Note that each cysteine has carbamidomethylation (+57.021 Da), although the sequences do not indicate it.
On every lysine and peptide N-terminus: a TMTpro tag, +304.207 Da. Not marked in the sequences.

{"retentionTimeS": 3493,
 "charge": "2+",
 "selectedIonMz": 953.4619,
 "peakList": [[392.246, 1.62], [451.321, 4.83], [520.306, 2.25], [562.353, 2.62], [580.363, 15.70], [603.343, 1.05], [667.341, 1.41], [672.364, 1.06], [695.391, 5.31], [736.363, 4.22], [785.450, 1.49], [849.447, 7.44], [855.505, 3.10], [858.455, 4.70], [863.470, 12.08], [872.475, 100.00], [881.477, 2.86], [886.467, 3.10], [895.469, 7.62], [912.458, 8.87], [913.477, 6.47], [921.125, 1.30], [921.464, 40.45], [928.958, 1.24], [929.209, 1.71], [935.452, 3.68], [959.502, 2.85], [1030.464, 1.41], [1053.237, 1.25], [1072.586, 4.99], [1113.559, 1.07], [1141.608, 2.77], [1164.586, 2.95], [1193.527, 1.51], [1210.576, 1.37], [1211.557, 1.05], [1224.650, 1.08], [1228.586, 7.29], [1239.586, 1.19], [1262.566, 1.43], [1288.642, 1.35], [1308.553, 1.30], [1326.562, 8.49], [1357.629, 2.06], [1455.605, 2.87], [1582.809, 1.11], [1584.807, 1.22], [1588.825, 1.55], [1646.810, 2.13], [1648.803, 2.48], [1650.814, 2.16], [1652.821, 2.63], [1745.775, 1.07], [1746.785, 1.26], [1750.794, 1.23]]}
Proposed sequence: SQM(ox)S(ph)ITYDEK, 0.99
Error: +0.2 ppm
Matched intensity: 42%
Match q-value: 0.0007
Protein match: CCAAT-box DNA binding protein subunit B (PF3D7_0829000, Q8IBC1)
Protein positions: 1733-1742
Assignments:
precursor-CH4SO²⁺	921.464
y2	580.363
b8	1326.562
b5-H3PO4	849.447
b8-H3PO4	1228.586
y3	695.391
y6	1072.586
y1	451.321
y4	858.455
b4-H3PO4	736.363
b9	1455.605
y5	959.502
y7-H3PO4	1141.608
y2-H2O	562.353
b2	520.306
b9-H3PO4	1357.629
b1	392.246
b7-H2O	1193.527
b8-CH4SO	1262.566
b3	667.341
b6-H2O	1030.464
y8-H3PO4	1288.642
b8-H2O	1308.553
y7	1239.586
b7-H3PO4	1113.559
b3-CH4SO	603.343

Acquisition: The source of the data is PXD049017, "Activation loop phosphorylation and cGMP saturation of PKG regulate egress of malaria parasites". The sample is from Plasmodium falciparum 3D7. Conditions of this sample: strain: 3D7; material: schizonts; treatment: compound 2 for 2 h then washout for 15 min; extract: phosphopeptides (SMOAC TiO2 and Fe-NTA), high pH reversed-phase fraction; tmt mix: PKG-GFP control, pkg T695A and pkg T695E lines (rapamycin treated), 3 biological x 2 technical replicates; fraction: 4. Enzymatic digestion was performed using trypsin. How were the spectra acquired? On Orbitrap Eclipse, using CID.